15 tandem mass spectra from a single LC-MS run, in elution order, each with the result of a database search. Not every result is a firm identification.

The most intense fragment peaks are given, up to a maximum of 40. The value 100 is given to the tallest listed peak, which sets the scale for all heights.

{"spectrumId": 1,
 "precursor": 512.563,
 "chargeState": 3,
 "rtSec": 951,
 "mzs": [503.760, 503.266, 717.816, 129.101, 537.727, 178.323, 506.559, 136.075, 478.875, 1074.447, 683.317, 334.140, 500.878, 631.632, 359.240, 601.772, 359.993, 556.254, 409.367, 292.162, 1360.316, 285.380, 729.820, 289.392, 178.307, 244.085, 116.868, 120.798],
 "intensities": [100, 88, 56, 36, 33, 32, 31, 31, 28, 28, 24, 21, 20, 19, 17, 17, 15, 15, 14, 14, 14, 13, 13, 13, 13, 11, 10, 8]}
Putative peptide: none found

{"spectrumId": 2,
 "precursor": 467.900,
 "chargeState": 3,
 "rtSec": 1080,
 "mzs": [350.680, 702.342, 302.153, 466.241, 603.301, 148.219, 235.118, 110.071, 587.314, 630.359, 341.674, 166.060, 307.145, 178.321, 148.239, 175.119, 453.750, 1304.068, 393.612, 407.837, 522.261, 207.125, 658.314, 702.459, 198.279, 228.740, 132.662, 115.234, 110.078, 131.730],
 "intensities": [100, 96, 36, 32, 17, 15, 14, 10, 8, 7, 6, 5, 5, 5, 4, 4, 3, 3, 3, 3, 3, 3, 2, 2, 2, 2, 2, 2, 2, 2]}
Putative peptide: TRTLDDPHYQR
Confidence: strong
Bond coverage: 5 of 10
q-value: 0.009
What each peak is:
Imm-H: 110.07
y1: 175.12
int PH-CO: 207.13
int PH: 235.12
y4 2+: 302.15
y5 2+: 350.68
y3: 466.24
b5: 587.31
y4: 603.30
b6: 702.34

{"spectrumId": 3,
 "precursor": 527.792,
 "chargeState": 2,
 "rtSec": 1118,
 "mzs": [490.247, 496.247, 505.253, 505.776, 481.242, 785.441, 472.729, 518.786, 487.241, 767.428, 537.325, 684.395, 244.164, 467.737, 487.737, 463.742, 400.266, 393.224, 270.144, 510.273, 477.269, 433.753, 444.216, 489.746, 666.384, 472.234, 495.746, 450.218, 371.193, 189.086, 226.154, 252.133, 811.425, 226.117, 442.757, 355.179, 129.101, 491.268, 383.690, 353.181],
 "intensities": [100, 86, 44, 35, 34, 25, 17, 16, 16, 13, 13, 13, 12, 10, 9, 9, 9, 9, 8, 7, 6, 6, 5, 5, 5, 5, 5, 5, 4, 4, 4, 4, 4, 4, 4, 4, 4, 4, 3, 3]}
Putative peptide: none found

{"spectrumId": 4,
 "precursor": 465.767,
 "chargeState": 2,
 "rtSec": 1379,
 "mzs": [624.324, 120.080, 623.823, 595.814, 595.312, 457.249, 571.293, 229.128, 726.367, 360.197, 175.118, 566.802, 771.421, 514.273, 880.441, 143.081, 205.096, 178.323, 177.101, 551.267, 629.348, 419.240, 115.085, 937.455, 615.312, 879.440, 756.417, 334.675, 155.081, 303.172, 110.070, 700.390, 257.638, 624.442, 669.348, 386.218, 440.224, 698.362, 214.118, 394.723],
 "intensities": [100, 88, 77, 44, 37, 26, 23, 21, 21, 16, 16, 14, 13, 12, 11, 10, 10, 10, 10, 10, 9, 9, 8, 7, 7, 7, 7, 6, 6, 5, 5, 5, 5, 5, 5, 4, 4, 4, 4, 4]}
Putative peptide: not identified
Part of the spectrum fits: FGGPRPGGPGGPGGAR/3 at m/z 465.24, with y1 175.12, b2 205.10, y4 360.20, y5 457.25, y6 514.27, y7 571.29, b7 669.35, b8 726.37, y11 879.44, b10 880.44

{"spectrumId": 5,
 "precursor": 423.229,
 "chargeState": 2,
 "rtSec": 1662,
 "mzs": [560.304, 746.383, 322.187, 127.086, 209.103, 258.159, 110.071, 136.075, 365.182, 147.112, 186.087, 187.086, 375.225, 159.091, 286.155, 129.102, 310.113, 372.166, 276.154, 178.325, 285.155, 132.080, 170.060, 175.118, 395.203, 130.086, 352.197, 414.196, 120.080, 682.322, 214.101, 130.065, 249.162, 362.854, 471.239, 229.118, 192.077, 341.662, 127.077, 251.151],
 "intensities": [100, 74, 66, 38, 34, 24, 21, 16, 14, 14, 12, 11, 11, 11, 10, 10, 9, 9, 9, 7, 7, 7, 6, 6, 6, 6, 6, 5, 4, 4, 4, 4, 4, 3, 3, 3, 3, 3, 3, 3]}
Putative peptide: VWGQVEK
Confidence: moderate
What each peak is:
y1-H2O: 129.10
y1-NH3: 130.09
y1: 147.11
Imm-W: 159.09
int GQ: 186.09
int VE: 229.12
a2: 258.16
y2: 276.15
int GQV: 285.16
b2: 286.16
y6-NH3 2+: 365.18
int WGQ: 372.17
y3: 375.23
int GQVE: 414.20
b4: 471.24
y5: 560.30
b6-NH3: 682.32
y6: 746.38

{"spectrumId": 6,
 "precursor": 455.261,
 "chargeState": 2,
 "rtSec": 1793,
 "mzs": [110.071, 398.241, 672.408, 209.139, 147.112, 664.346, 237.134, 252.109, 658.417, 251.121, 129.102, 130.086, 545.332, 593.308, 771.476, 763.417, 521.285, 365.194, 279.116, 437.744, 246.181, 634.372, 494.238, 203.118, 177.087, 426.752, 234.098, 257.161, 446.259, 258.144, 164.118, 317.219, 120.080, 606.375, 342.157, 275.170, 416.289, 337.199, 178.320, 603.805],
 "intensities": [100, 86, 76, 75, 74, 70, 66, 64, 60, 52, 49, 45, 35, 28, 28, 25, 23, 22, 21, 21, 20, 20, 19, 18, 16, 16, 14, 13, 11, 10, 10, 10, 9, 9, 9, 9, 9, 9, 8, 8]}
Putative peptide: HNIVDAIK
Confidence: weak
What each peak is:
Imm-H: 110.07
y1-H2O: 129.10
y1-NH3: 130.09
y1: 147.11
b2-H2O: 234.10
b2: 252.11
a3: 337.20
b3: 365.19
y4: 446.26
y5: 545.33
y6: 658.42
b7: 763.42
Likely interfering peptide: HVGVGALQK/2 at m/z 454.77, with b2 237.13, y2 275.17, b6 521.29, b7 634.37, y7 672.41, y8 771.48

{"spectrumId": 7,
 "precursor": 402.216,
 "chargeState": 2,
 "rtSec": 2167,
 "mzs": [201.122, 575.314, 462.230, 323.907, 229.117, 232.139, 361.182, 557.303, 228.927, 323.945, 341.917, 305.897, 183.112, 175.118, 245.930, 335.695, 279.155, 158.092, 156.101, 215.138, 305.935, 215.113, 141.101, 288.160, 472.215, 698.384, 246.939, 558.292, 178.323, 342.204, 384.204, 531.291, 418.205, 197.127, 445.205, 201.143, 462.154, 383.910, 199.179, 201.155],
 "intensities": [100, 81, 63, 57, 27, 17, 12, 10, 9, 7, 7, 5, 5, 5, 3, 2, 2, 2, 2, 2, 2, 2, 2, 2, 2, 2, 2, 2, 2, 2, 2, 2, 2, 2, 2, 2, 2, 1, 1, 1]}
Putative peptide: DLLTEGR
Confidence: strong
Bond coverage: 5 of 6
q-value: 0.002
What each peak is:
y1-NH3: 158.09
y1: 175.12
int LT-H2O: 197.13
a2: 201.12
y2-NH3: 215.11
int LT: 215.14
b2: 229.12
y2: 232.14
y5-H2O 2+: 279.16
y5 2+: 288.16
y6-H2O 2+: 335.70
b3: 342.20
y3: 361.18
y4-NH3: 445.21
y4: 462.23
y5-H2O: 557.30
y5-NH3: 558.29
y5: 575.31

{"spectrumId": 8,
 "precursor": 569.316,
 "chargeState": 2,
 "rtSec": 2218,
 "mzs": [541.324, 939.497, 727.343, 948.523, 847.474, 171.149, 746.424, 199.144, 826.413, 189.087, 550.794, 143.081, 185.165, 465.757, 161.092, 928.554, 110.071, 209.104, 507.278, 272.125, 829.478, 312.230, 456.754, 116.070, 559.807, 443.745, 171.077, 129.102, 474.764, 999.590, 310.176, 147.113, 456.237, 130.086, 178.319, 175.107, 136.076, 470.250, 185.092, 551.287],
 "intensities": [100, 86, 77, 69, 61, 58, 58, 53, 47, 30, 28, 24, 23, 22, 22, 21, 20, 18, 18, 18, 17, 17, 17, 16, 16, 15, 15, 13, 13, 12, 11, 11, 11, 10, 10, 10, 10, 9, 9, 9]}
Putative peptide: VVLDEAHNIK
Confidence: weak
What each peak is:
Imm-H: 110.07
y1-H2O: 129.10
y1-NH3: 130.09
y1: 147.11
a2: 171.15
b2: 199.14
b3: 312.23
y8 2+: 470.25
y7: 826.41
y8: 939.50

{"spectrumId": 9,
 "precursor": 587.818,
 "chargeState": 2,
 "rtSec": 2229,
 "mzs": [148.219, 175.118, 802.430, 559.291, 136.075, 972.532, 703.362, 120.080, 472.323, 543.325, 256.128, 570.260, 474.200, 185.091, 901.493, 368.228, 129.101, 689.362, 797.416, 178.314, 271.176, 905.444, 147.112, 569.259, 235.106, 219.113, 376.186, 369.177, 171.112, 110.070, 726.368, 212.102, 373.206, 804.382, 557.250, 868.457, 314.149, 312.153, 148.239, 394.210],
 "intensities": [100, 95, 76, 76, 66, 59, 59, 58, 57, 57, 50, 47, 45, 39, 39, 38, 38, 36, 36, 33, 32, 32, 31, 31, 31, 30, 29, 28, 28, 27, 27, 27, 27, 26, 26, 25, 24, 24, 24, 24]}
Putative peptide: TTAVVVVEGDGK
Confidence: very strong
Bond coverage: 6 of 11
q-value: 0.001
What each peak is:
y1-H2O: 129.10
y1: 147.11
b2-H2O: 185.09
b3-H2O: 256.13
b4: 373.21
y4: 376.19
y7: 703.36
y8: 802.43
y9: 901.49
y10: 972.53

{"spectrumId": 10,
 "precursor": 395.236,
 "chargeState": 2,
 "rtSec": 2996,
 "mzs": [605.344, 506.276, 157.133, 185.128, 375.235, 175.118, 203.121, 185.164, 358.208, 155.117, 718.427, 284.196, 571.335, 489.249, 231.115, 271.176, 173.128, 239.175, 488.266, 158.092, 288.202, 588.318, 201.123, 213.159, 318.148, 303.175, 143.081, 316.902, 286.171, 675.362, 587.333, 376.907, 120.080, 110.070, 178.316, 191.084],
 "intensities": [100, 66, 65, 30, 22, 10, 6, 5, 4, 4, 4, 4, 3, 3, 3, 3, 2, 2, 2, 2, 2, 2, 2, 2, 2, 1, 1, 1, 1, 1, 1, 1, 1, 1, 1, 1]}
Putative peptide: ALVMSLR
Confidence: very strong
Bond coverage: 6 of 6
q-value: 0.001
What each peak is:
a2: 157.13
y1-NH3: 158.09
int SL-CO: 173.13
y1: 175.12
b2: 185.13
int LV-CO: 185.16
int SL: 201.12
int VM-CO: 203.12
int LV: 213.16
int VM: 231.12
y2-NH3: 271.18
b3: 284.20
y2: 288.20
y5 2+: 303.18
int VMS: 318.15
y3-NH3: 358.21
y3: 375.24
y4-H2O: 488.27
y4-NH3: 489.25
y4: 506.28
y5-H2O: 587.33
y5-NH3: 588.32
y5: 605.34
y6: 718.43

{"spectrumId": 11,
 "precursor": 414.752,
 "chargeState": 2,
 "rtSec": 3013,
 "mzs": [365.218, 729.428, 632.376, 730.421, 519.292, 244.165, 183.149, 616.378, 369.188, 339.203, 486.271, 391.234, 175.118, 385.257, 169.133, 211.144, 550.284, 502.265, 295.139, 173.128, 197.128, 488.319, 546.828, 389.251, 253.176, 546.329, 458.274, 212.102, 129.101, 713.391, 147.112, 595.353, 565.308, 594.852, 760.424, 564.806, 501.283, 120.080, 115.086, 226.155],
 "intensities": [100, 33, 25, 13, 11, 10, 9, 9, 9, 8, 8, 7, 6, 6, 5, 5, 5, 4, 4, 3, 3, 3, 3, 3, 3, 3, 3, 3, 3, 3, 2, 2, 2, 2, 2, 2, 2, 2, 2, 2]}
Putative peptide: VPLQFPK
Confidence: strong
Bond coverage: 6 of 6
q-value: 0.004
What each peak is:
Imm-F: 120.08
y1-H2O: 129.10
y1: 147.11
a2: 169.13
int PL-CO: 183.15
b2: 197.13
int PL: 211.14
y2-H2O: 226.16
y2: 244.17
int PLQ: 339.20
y6 2+: 365.22
y3: 391.23
int PLQF: 486.27
y4-H2O: 501.28
y4-NH3: 502.27
y4: 519.29
y5: 632.38
y6: 729.43

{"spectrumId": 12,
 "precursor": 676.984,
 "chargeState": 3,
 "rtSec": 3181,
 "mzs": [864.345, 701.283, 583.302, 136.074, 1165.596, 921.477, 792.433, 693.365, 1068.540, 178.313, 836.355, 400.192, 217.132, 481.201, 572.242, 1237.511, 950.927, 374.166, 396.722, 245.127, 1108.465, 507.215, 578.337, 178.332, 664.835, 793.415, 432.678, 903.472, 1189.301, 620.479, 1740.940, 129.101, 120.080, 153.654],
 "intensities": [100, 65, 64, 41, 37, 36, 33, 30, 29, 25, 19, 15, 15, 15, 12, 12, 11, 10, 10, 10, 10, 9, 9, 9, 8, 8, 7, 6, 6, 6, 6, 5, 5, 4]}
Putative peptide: no confident match

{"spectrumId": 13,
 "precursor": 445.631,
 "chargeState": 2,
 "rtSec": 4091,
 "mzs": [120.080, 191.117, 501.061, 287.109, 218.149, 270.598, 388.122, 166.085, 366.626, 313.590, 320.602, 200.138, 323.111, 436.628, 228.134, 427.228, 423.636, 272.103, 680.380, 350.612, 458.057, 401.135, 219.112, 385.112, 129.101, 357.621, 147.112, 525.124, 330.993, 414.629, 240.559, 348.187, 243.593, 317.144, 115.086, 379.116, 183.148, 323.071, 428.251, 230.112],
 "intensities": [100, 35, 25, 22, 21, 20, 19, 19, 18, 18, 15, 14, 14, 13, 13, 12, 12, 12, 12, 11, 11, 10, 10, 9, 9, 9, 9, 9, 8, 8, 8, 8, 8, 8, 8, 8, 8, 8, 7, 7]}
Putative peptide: none found

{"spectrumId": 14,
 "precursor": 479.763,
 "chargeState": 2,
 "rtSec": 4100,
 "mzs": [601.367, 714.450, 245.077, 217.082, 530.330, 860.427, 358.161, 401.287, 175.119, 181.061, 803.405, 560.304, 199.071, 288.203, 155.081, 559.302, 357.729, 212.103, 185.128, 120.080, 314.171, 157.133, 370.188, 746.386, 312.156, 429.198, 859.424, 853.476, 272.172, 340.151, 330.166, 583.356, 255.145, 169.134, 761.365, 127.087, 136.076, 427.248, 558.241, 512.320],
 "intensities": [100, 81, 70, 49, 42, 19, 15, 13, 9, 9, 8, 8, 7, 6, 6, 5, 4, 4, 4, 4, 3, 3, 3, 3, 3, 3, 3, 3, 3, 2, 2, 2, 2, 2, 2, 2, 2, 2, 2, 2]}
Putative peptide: DELAELLR
Confidence: strong
Bond coverage: 6 of 7
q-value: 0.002
What each peak is:
int LA-CO: 157.13
y1: 175.12
int LA: 185.13
a2: 217.08
b2: 245.08
y2: 288.20
int ELA: 314.17
a3: 330.17
b3-H2O: 340.15
y6 2+: 357.73
b3: 358.16
y3: 401.29
b4: 429.20
y4-H2O: 512.32
y4: 530.33
b5: 558.24
y5-H2O: 583.36
y5: 601.37
y6: 714.45

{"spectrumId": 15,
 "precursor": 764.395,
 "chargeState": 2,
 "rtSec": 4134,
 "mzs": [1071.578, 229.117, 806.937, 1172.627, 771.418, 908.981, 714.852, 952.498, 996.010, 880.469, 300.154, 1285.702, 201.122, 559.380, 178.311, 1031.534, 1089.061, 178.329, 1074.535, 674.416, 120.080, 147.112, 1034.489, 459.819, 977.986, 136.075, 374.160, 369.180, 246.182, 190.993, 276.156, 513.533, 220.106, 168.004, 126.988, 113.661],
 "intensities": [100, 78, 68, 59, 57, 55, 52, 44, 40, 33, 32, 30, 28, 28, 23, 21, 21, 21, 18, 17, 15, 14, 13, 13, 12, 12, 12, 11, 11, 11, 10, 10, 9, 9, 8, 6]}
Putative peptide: no peptide assigned

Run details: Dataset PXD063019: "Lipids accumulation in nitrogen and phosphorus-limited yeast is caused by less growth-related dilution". The study's record names Yarrowia lipolytica and Rhodotorula toruloides. The sample: strain: IFO0880; material: cells; method: label-free data-dependent acquisition, Orbitrap Fusion Lumos. Peptides were generated by digestion with trypsin. Fragmentation mode: HCD.